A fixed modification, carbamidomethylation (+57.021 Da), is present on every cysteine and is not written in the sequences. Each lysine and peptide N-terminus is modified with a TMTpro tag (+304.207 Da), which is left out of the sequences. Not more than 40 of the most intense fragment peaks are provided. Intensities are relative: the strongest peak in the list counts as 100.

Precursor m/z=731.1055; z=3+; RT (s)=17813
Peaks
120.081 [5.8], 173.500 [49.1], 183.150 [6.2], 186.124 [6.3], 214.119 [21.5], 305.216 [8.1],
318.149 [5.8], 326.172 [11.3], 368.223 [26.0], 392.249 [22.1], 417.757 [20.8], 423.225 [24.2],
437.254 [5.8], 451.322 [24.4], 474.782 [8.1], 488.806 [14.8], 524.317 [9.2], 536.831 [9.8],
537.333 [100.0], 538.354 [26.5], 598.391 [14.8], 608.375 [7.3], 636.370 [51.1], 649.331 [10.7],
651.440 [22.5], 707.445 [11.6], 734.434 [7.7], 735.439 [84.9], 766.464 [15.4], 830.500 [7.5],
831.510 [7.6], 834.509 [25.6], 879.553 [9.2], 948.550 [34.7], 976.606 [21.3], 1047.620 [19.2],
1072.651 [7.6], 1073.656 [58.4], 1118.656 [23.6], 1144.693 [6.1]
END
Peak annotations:
m/z 120.081: imm. F
m/z 186.124: int(VN-CO)
m/z 214.119: int(VN)
m/z 305.216: intact tag
m/z 326.172: int(PLD)
m/z 392.249: b1
m/z 423.225: int(PPLD)
m/z 451.322: y1
m/z 488.806: y6^2+
m/z 537.333: y7^2+
m/z 538.354: y2
m/z 608.375: a3
m/z 636.370: b3
m/z 651.440: y3
m/z 707.445: a4
m/z 735.439: b4
m/z 766.464: y4
m/z 834.509: b5
m/z 879.553: y5
m/z 948.550: b6
m/z 976.606: y6
m/z 1047.620: b7
m/z 1073.656: y7
m/z 1118.656: b8
m/z 1144.693: y8
Sequence: SPFVVNVAPPLDLSK - 99%
Modified residues: only the fixed ones
Elemental formula: C90[13C]14H169N19[15N]4O27
Monoisotopic mass: 2190.2909 Da
Cleavages seen: 13 of 14
Organism: Mus musculus
Order not fixed by the main ion series: P2-F3

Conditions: The sample was taken from Mus musculus. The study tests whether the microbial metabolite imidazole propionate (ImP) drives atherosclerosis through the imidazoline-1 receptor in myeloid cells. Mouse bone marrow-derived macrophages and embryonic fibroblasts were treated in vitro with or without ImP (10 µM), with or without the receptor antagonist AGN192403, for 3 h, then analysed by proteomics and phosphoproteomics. Cleaved with trypsin. Acquired on Orbitrap Fusion with HCD.